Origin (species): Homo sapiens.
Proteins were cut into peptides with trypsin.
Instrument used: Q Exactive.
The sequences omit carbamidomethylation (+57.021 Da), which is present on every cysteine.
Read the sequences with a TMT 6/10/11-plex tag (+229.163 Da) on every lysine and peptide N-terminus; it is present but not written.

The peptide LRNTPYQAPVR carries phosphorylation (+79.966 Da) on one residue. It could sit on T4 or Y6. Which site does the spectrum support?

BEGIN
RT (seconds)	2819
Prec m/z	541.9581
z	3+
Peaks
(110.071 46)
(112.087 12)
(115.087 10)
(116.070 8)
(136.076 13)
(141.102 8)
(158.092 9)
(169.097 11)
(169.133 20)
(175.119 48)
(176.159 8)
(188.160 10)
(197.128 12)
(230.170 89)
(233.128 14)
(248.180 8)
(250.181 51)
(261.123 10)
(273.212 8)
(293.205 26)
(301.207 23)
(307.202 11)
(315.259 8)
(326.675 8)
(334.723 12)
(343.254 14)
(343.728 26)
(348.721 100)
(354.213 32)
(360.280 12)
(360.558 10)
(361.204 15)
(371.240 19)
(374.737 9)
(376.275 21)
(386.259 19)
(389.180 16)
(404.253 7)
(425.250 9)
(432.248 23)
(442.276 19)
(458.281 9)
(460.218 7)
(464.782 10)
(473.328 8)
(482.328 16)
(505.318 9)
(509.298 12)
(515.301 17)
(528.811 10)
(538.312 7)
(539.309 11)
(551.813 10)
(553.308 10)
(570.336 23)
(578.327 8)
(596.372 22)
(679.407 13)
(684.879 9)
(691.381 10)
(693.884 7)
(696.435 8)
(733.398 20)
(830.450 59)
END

The modified residue is T4: LRNT[Phospho]PYQAPVR. With the modification on T4 there is a fit to y6 at 733.398 and y7 at 830.450; with it on Y6 there is not.

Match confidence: very high, 99%
Fragment assignments: {"y1": 175.119, "y3": 371.240, "y4": 442.276, "y5": 570.336, "y6": 733.398, "y7": 830.450, "b1": 343.254, "b2++": 250.181, "b3++": 307.202, "y1-NH3": 158.092, "y3-NH3": 354.213, "y4-NH3": 425.250, "y5-NH3": 553.308, "b2-NH3": 482.328, "b3-NH3": 596.372, "b4-H3PO4": 696.435, "b4-H3PO4++": 348.721, "b8-H3PO4++": 578.327, "a1": 315.259, "precursor-H3PO4+++": 509.298, "int(AP-CO)": 141.102, "int(AP)": 169.097, "int(PV-CO)": 169.133, "int(PV)": 197.128, "int(PY-CO)": 233.128, "int(PY)": 261.123, "int(PYQ)": 389.180, "int(PYQA)": 460.218, "R-NH3 immonium": 112.087, "Y immonium": 136.076, "tag ion": 230.170}